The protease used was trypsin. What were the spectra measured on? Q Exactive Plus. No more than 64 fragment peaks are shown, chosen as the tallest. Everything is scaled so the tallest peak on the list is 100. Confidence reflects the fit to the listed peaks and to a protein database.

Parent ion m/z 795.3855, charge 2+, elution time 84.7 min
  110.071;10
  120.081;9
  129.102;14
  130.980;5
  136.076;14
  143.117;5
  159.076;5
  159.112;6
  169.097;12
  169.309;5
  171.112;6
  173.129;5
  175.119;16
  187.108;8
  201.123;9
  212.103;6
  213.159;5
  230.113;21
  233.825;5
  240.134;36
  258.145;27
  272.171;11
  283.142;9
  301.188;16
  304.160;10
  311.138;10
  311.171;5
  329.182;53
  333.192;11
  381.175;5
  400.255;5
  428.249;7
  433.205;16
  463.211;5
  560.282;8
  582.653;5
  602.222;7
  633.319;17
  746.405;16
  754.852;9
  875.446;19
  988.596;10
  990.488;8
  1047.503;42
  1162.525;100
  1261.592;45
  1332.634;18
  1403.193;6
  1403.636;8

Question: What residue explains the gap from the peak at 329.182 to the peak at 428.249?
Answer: The two peaks differ by 99.067; this matches valine (V), residue mass 99.068.

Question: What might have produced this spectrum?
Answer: VSAAVDGDELTVEER 0.99

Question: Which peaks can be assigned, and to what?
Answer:
143.117	internal AV-CO
159.076	internal SA
159.112	a2
169.097	b2-H2O
171.112	internal AV
173.129	internal TV-CO
175.119	y1
187.108	b2
201.123	internal TV
212.103	internal SAA-H2O
230.113	internal SAA
240.134	b3-H2O
258.145	b3
301.188	a4
304.160	y2
311.171	b4-H2O
329.182	b4
400.255	a5
428.249	b5
433.205	y3
633.319	y5
746.405	y6
875.446	y7
990.488	y8
1047.503	y9
1162.525	y10
1261.592	y11
1332.634	y12

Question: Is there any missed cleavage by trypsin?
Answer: It has none.

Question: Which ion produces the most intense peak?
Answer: The peak at m/z 1162.525 is assigned to y10, which represents the last 10 residues (DGDELTVEER), charge 1+.

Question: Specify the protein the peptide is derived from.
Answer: 14-3-3-like protein GF14 omega (GRF2, Q01525), residues 31 to 45; number of other genes with the same peptide: 2.

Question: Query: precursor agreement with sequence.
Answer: Using the theoretical m/z of 795.3863, one obtains an error of -1.0 ppm.